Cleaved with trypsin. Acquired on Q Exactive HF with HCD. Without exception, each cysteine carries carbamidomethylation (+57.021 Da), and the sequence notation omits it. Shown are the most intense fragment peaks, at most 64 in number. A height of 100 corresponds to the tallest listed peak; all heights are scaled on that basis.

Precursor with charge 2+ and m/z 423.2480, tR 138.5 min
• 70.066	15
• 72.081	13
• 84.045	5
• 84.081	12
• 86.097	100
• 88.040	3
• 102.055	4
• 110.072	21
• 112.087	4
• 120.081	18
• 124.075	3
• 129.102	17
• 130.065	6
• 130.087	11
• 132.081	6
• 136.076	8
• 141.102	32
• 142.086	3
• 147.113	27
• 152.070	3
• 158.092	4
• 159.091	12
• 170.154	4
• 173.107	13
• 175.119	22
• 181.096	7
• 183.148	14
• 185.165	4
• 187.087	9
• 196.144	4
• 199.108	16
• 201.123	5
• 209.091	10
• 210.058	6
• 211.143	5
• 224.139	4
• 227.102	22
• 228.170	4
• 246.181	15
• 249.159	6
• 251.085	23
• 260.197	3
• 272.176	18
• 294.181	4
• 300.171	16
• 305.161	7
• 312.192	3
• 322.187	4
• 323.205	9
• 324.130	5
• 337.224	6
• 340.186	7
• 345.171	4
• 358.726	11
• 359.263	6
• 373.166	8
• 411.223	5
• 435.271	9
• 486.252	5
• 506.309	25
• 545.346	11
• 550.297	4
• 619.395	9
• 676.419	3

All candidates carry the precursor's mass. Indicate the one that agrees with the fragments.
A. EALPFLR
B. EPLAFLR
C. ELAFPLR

Result: B, EPLAFLR.

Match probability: 0.95
Identified fragments: 175.119 y1 +R, 435.271 y3 +FL, 506.309 y4 +A, 619.395 y5 +L, 358.726 y6++ +P, 227.102 b2 +EP, 340.186 b3 +L, 411.223 b4 +A, 158.092 y1-NH3, 209.091 b2-H2O, 102.055 a1, 199.108 a2, 312.192 a3, 183.148 internal-PL-CO, 211.143 internal-PL, 70.066 Imm-P, 84.045 Imm-E-H2O, 86.097 Imm-L/I, 112.087 Imm-R-NH3, 120.081 Imm-F